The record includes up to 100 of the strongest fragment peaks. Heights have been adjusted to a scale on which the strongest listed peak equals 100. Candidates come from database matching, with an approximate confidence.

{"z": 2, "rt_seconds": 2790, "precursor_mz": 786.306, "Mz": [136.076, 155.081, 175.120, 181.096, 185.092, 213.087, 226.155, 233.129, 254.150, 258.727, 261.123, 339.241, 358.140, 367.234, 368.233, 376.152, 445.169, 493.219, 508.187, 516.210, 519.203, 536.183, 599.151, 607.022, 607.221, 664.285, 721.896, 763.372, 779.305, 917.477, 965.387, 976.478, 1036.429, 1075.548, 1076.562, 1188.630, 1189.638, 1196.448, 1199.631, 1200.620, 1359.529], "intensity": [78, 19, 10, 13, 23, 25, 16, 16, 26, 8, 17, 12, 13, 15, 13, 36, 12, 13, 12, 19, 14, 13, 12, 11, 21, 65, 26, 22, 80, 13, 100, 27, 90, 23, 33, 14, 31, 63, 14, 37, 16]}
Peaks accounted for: 175.120 y1 +R | 493.219 y4 +AC(+57.02)S | 664.285 y6 +GN | 779.305 y7 +D | 965.387 y8 +W | 1036.429 y9 +A | 1196.448 y10 +C(+57.02) | 1359.529 y11 +Y | 213.087 b2 +DP | 376.152 b3 +Y | 536.183 b4 +C(+57.02) | 607.221 b5 +A | 358.140 b3-18 | 185.092 a2 | 508.187 a4 | 233.129 int. PY-28 | 261.123 int. PY | 136.076 imm. Y
First choice: DPYC(+57.02)AWDGNAC(+57.02)SR, 99%
PTMs: carbamidomethylation on C4 and carbamidomethylation on C11
Chemical formula: C64H90N20O23S2
Calculated monoisotopic mass: 1570.5929 Da
Bonds covered: 8 of 12
From protein: Semaphorin-3D (Sema3d, Q8BH34)
Position in protein: 549-561
Protein's organism: Mus musculus
Precursor neutral mass: 1570.597 Da
Order not fixed by the main ion series: D1-P2, G8-N9, A10-S12

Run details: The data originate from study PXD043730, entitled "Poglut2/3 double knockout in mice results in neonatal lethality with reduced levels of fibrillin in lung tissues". Sample species: Mus musculus. Digested with trypsin. Instrument: Q Exactive, HCD.